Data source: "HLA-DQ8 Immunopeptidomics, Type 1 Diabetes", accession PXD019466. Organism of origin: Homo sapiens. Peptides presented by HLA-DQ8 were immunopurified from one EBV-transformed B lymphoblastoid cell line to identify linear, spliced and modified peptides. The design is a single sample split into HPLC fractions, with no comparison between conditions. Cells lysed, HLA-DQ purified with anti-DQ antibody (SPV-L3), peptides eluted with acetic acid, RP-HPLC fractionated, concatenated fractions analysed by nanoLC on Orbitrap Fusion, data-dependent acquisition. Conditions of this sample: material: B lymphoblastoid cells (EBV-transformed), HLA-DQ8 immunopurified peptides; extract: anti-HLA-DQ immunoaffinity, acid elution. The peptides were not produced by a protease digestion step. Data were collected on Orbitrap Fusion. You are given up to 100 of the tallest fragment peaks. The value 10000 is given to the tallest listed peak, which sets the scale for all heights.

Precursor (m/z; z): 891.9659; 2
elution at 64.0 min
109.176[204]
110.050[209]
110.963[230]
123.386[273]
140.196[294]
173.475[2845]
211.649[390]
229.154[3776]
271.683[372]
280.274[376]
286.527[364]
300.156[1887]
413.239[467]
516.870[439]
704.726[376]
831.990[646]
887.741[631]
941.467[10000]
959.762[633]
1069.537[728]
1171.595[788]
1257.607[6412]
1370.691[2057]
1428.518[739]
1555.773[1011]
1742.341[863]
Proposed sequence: ADLLLSTQPGREEGSPL (good)
Modifications: none | Formula: C76H127N21O28 | Species: Homo sapiens
Peak annotations: 229.154: y2, 300.156: b3, 413.239: b4, 941.467: y9, 1257.607: y12, 1370.691: y13